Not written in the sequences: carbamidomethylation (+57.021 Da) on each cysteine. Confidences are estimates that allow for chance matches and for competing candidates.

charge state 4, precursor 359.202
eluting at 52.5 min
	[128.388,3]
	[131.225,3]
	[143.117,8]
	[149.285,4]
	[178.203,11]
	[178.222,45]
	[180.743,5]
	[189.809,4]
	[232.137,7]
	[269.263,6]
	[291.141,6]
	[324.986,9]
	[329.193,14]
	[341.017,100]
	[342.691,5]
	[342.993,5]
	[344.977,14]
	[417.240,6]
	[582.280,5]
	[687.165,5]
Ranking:
* GIVK(gg)DIIHDPGR [highly likely, 90%]
PTMs: a diglycine remnant of ubiquitin on K4
Molecular formula: C62H104N20O19
Bond coverage: 3 of 11
Measured neutral mass: 1432.779 Da
Order not shown by the fragments: G1-I7, H8-D9, G11-R12
Marked peaks:
- 232.137: y2
- 329.193: y3
- 291.141: y5^2
- 143.117: a2

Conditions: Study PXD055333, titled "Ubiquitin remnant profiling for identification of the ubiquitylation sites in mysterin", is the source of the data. The sample comes from Homo sapiens. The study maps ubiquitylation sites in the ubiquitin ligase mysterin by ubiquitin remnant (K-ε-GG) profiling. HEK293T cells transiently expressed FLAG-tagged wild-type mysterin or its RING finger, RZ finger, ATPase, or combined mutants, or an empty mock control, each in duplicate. Recorded for this sample: strain: HEK293T; material: cells; extract: K-ε-GG ubiquitin remnant peptide enrichment. Digested with trypsin. MS2 spectra: HCD, acquired on Orbitrap Fusion Lumos.